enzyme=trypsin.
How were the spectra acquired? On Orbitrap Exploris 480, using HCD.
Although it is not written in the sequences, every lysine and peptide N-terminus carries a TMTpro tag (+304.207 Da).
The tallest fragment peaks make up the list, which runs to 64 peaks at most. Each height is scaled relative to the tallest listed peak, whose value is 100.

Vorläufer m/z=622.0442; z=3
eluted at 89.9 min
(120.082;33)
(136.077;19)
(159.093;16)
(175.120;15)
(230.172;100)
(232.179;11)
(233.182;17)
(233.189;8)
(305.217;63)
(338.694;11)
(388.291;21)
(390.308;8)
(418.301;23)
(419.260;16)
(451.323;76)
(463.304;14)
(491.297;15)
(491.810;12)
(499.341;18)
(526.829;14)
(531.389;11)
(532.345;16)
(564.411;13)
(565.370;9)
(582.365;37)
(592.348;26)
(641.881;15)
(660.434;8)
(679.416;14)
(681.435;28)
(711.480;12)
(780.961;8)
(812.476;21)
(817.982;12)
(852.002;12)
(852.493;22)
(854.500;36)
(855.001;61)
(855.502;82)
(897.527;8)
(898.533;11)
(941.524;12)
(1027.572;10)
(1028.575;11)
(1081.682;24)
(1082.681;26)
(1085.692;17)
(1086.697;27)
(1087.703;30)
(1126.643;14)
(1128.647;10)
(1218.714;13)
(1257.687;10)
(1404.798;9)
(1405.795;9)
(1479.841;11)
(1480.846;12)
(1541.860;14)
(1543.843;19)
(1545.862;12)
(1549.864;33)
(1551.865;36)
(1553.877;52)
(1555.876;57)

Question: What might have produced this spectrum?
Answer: WKEMVMK (near certain, 99%)

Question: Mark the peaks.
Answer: 451.323 -> y1, 582.365 -> y2, 681.435 -> y3, 812.476 -> y4, 941.524 -> y5, 491.297 -> b1, 526.829 -> b3^2, 592.348 -> b4^2, 641.881 -> b5^2, 463.304 -> a1, 159.093 -> imm W, 305.217 -> cleaved tag

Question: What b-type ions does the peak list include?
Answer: b1, b3, b4 and b5.

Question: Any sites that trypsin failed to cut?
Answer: The sequence shows 1: after K2.